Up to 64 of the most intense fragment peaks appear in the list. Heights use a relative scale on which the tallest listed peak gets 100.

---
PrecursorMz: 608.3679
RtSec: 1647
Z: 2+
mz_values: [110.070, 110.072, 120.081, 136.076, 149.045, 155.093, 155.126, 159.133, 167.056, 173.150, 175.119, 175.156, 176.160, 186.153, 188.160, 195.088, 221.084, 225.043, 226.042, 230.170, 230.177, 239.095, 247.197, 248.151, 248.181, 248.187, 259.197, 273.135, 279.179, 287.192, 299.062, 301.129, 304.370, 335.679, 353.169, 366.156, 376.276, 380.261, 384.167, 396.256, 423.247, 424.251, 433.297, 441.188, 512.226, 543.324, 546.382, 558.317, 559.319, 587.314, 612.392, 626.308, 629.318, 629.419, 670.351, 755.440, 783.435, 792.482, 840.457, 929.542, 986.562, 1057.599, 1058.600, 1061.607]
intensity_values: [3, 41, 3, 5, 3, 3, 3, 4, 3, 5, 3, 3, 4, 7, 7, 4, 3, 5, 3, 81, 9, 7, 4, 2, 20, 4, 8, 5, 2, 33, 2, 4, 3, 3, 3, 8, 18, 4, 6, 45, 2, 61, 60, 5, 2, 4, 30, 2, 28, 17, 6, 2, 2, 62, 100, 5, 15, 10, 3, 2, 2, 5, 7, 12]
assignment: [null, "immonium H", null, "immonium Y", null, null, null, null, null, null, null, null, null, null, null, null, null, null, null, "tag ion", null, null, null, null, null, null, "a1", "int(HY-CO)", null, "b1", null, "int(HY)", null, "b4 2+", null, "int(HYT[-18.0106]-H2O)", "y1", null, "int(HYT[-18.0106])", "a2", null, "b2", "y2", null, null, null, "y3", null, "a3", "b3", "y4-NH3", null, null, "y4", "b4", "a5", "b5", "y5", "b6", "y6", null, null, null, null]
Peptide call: [+229.1629]-GHYT[-18.0106]IGK[+229.1629]
Confidence: 90%
Theoretical neutral mass: 1214.7177 Da
Precursor error: +2.9 ppm
Intensity explained: 79%
Bond coverage: 6 of 6
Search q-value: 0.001
Stretches of unproven order: none

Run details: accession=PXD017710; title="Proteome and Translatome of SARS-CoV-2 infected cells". The specimen is from Homo sapiens. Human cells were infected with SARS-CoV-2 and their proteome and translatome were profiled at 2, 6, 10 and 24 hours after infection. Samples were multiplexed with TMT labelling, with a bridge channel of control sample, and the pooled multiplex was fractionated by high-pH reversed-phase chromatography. Experimental condition: run type: fraction series; material: cells; fraction: 8. enzyme=trypsin. Fragmentation by HCD; spectra measured on Q Exactive HF.